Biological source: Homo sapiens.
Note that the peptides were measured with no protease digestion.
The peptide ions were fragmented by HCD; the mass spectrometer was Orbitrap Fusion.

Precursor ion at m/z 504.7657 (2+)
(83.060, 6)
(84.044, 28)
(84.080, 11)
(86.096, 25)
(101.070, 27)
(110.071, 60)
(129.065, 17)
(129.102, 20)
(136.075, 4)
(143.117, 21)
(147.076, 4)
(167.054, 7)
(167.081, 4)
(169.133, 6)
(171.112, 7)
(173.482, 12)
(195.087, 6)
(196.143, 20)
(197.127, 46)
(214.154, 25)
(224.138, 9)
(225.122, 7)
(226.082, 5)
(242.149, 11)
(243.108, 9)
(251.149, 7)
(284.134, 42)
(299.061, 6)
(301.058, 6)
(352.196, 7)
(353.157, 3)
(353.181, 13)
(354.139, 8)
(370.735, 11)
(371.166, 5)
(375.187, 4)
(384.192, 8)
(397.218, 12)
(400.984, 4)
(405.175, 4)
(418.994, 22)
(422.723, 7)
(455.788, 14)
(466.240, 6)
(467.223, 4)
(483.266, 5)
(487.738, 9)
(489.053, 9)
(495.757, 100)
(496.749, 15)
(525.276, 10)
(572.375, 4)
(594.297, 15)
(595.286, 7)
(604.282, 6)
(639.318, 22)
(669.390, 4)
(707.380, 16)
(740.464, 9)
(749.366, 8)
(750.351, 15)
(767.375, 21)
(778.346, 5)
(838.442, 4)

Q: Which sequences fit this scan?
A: QIQNQIHGA
How sure: very high, 99%

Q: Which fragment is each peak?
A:
495.757 p-H2O 2+
110.071 H immonium
284.134 y3
84.044 Q-NH3 immonium
101.070 a1
86.096 L/I immonium
214.154 a2
639.318 y6
767.375 y7
129.065 y2-H2O
707.380 b6-H2O
750.351 y7-NH3
594.297 b5-H2O
353.181 b3-NH3
397.218 y4
242.149 b2
525.276 y5
243.108 int. QN
224.138 b2-H2O
384.192 y7 2+
422.723 b7-H2O 2+
225.122 b2-NH3
352.196 b3-H2O
595.286 b5-NH3
251.149 int. IH
195.087 int. HG
466.240 b4-H2O
371.166 int. QNQ
147.076 y2
467.223 b4-NH3

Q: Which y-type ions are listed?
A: y2, y3, y4, y5, y6 and y7.

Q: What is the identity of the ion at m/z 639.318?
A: m/z 639.318 is due to y6, that is, the last 6 residues (NQIHGA), charge 1+.

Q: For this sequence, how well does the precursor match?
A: m/z calculated: 504.7647. Resulting error: +2.0 ppm.

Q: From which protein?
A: Intermembrane lipid transfer protein VPS13A (VPS13A, Q96RL7), residues 2651 to 2659.